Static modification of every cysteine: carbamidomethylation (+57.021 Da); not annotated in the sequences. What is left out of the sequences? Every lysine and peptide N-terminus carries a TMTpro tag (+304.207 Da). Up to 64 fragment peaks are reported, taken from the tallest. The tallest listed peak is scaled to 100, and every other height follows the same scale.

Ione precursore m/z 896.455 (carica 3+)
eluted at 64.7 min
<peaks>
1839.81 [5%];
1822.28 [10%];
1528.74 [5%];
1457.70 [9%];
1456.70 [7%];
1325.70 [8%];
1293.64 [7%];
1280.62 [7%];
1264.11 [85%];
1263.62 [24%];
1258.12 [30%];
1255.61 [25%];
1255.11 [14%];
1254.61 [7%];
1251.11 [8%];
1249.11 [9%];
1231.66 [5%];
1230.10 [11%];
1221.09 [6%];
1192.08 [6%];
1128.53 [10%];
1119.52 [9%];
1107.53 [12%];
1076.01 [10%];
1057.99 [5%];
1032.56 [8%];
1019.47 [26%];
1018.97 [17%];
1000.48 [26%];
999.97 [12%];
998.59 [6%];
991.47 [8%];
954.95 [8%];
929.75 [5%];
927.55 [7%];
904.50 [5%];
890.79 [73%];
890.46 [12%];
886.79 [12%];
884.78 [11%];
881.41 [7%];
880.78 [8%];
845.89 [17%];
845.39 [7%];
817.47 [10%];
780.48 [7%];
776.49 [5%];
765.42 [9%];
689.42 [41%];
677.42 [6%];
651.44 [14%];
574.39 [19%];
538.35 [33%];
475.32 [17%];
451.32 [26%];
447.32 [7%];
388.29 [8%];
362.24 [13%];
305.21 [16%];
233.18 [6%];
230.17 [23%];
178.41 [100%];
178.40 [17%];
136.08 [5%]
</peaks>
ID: GIVDQSQQAYQEAFEISK + a calcium ion in place of two protons (+37.947 Da) (site open), probability 90%
From protein: 14-3-3 protein zeta/delta (YWHAZ, P63104)
Residues: 140-157
Taxon: Homo sapiens
Peaks accounted for: immonium Y = 136.08, whole tag = 305.21, b1 = 362.24, a2 = 447.32, y1 = 451.32, b2 = 475.32, y2 = 538.35, b3 = 574.39, y3 = 651.44, b4 = 689.42, y4 = 780.48, b5 = 817.47, p-H2O+++ = 890.46, b6 = 904.50, y5 = 927.55, y6 = 998.59, y14++ = 999.97, y14++ isotope = 1000.48, b7 = 1032.56, b9 = 1231.66, y8 = 1293.64, y9 = 1456.70, y9 isotope = 1457.70

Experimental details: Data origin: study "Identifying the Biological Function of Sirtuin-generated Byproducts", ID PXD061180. The sample analysed here came from Homo sapiens. The sample: strain: HCT116; material: cell lysate; extract: soluble fraction after 48-58 °C heat gradient; multiplexed treatments: water control, O-acetyl-ADP-ribose, ADP-ribose, nicotinamide, NAD, AMP (1 mM each). Proteins were cut into peptides with trypsin. The spectra come from Orbitrap Fusion Lumos, and fragmentation was by HCD.